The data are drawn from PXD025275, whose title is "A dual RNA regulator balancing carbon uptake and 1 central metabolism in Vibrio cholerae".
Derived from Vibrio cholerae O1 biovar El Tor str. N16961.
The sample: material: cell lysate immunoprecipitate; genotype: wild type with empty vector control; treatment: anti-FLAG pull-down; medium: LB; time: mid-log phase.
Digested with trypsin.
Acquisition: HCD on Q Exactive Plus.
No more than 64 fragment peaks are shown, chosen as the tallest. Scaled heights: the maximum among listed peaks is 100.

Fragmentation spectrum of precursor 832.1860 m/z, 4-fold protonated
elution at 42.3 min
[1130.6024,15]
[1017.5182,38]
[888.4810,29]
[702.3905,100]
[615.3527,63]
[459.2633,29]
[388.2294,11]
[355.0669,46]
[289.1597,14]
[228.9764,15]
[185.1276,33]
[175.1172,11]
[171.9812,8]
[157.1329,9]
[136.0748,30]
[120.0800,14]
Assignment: ALLADSTATSVGALLGTSNTTSYIESVSGVAVGGR
Reliability: fairly high
Mods: none
Error: +3.0 ppm
Explained intensity: 82%
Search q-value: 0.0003
From protein: Xanthine/uracil permease family protein (VC_2278, Q9KPT4)
Measured neutral mass: 3324.715 Da
Stretches of unproven order: A1-L2, L3-Y23, S26-V27, G29-V30
Fragment ions: 136.0748 (imm(Y)), 157.1329 (a2), 175.1172 (y1), 185.1276 (b2), 289.1597 (y3), 388.2294 (y4), 459.2633 (y5), 615.3527 (y7), 702.3905 (y8), 888.4810 (y10), 1017.5182 (y11), 1130.6024 (y12)